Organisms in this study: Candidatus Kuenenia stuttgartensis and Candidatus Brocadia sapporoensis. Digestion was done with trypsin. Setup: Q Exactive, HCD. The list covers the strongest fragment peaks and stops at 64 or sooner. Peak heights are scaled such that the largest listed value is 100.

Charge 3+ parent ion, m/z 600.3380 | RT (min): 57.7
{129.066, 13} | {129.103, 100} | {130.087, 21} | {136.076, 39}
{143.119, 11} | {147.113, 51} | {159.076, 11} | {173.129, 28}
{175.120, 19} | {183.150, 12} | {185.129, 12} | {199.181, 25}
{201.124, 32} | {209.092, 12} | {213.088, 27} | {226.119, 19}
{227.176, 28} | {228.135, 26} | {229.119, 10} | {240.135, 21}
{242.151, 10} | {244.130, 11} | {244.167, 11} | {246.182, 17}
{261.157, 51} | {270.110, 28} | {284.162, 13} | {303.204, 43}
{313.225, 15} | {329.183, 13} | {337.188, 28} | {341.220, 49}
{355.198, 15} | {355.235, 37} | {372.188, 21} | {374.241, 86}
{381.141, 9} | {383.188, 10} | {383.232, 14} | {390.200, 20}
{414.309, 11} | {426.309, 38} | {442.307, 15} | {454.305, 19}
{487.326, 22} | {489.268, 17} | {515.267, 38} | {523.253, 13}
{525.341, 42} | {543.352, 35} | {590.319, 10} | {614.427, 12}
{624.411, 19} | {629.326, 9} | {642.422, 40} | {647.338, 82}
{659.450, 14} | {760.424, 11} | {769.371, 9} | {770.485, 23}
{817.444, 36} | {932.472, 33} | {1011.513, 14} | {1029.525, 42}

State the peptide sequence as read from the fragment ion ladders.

The precursor sits at m/z 600.3380 with charge 3+, so the neutral mass is 1797.992 Da.

y fragments, read from the C-terminus, starting with one water and one proton (19.018):
y1 147.113: +128.095 = K
y2 261.157: +114.044 = N
y3 390.200: +129.043 = E
y4 489.268: +99.068 = V
y5 590.319: +101.051 = T
y6 647.338: +57.019 = G
y7 760.424: +113.086 = L/I
y8 817.444: +57.020 = G
y9 932.472: +115.028 = a gap consistent with D
y10 1029.525: +97.053 = P
Last y ion to whole peptide (MH+): 769.47 = a gap, left open

The b ions, taken from the N-terminus, build up from a proton (1.007):
b(n) 442.307: +441.300 = a gap, left open
b(n) 543.352: +101.045 = T
b(n) 642.422: +99.070 = V
b(n) 770.485: +128.063 = Q

Sequence with mass gaps: [gap 441.300]TVQP[gap 115.028]GLGTVENK. Read L as L or I.

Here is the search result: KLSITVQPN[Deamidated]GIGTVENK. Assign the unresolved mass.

The gap of 441.300 is KLSI, calculated 441.295.
The gap of 115.028 is N[Deamidated], calculated 115.027.
Calculated mass 1797.984 Da; observed 1797.992 Da.

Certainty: 99%
Annotated peaks: y1 = 147.113; y2 = 261.157; y3 = 390.200; y4 = 489.268; y5 = 590.319; y6 = 647.338; y7 = 760.424; y8 = 817.444; y9 = 932.472; y10 = 1029.525; y10++ = 515.267; b4 = 442.307; b5 = 543.352; b6 = 642.422; b7 = 770.485; y1-H2O = 129.103; y1-NH3 = 130.087; y2-NH3 = 244.130; y3-H2O = 372.188; y6-H2O = 629.326; y10-H2O = 1011.513; b5-H2O = 525.341; b6-H2O = 624.411; a4 = 414.309; a6 = 614.427; internal GIG = 228.135; internal PN[Deamidated]G = 270.110; internal TVQ = 329.183